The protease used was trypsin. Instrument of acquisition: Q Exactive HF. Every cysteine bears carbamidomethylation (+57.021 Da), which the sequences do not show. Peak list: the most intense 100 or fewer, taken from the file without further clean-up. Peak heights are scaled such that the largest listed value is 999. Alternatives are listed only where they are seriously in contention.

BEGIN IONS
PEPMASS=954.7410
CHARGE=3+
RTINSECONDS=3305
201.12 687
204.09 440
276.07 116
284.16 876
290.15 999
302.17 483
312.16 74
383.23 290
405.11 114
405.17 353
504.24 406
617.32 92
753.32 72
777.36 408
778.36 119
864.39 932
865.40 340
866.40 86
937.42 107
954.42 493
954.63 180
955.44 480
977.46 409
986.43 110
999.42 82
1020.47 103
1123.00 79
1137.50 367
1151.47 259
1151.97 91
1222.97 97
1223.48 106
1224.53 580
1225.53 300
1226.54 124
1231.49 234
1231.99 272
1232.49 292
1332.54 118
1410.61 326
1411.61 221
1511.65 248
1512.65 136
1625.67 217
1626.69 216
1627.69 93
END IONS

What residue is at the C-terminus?
Arginine, symbol R.

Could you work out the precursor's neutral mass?
Using (m/z − 1.00728) × 3, the mass is 2861.201 Da.

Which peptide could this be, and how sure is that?
SITVCDESGCKNTGESCLSCIVDDR 0.99

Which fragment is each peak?
201.12 [b2] | 276.07 [int(CD)] | 284.16 [b3-H2O] | 290.15 [y2] | 302.17 [b3] | 383.23 [b4-H2O] | 405.11 [int(CDE)] | 405.17 [y3] | 504.24 [y4] | 617.32 [y5] | 777.36 [y6] | 778.36 [y6 M+1] | 864.39 [y7] | 865.40 [y7 M+1] | 866.40 [y7 M+2] | 977.46 [y8] | 1137.50 [y9] | 1151.47 [y20²⁺] | 1151.97 [y20²⁺ M+1] | 1222.97 [y21-NH3²⁺] | 1223.48 [y21-NH3²⁺ M+1] | 1224.53 [y10] | 1225.53 [y10 M+1] | 1226.54 [y10 M+2] | 1231.49 [y21²⁺] | 1231.99 [y21²⁺ M+1] | 1232.49 [y21²⁺ M+2] | 1410.61 [y12] | 1411.61 [y12 M+1] | 1511.65 [y13] | 1512.65 [y13 M+1] | 1625.67 [y14]

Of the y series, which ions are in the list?
y2, y3, y4, y5, y6, y7, y8, y9, y10, y12, y13, y14, y20 and y21.

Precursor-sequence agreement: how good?
Since the calculated m/z is 954.7385, the error works out to +2.6 ppm.

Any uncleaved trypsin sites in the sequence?
Cleavage was missed after K11, for a total of 1.

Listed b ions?
b2 and b3.